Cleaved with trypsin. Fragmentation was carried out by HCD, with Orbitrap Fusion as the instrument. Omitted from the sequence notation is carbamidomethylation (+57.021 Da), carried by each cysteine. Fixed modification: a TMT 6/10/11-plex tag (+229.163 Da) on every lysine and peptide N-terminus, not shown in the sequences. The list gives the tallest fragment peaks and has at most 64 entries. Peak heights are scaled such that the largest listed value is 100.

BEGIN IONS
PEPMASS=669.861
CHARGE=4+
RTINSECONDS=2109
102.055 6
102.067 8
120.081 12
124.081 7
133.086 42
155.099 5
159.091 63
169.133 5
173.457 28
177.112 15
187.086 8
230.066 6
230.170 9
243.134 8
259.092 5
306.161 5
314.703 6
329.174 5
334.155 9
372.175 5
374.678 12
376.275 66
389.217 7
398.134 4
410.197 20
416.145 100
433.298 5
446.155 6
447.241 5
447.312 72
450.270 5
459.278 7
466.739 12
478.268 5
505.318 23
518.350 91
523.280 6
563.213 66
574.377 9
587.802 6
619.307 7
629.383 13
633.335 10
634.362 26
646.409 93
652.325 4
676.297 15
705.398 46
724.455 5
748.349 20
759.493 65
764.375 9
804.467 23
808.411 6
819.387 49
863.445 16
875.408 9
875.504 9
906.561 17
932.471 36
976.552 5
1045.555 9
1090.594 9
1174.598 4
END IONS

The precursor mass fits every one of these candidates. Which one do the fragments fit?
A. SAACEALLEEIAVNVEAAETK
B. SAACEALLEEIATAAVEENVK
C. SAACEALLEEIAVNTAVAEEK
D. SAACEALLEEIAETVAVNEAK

C - SAACEALLEEIAVNTAVAEEK. b and y ions that find a matching peak: 10 for A, 8 for B, 15 for C and 9 for D.

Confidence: almost certain, 99%
Fragment annotation: imm E at 102.055, intact tag at 230.170, internal LEE at 372.175, y1 at 376.275, b3 at 459.278, y2 at 505.318, b4 at 619.307, y3 at 634.362, y4 at 705.398, b5 at 748.349, y5 at 804.467, b6 at 819.387, y6 at 875.504, b7 at 932.471, y7 at 976.552, b8 at 1045.555, y8 at 1090.594, b9 at 1174.598